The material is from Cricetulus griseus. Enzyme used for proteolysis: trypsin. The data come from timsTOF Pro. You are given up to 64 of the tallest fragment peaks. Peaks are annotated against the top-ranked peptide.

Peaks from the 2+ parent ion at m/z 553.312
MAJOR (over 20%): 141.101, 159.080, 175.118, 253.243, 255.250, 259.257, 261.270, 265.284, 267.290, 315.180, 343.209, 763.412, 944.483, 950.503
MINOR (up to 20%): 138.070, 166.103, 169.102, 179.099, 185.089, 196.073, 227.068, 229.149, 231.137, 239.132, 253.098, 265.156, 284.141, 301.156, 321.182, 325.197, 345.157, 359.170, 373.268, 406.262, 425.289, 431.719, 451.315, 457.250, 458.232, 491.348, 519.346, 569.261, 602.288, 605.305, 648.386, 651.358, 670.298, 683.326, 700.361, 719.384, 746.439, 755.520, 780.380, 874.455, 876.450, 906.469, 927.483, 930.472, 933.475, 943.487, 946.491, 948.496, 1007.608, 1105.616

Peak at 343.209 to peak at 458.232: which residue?
The gap equals 115.023 and corresponds to aspartate (D), which has a residue mass of 115.027.

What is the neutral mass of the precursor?
Result 1104.609 Da; calc: (m/z − 1.00728) × 2.

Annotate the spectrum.
y1 at 175.118 | y3-H2O at 325.197 | y3 at 343.209 | b1 at 406.262 | y4 at 458.232 | a2 at 491.348 | b2 at 519.346 | y5-H2O at 569.261 | b3 at 648.386 | y6-NH3 at 683.326 | y6 at 700.361 | b4 at 763.412 | precursor at 1105.616

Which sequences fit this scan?
[TMTpro]-TIEDPAR
Reliability: 95%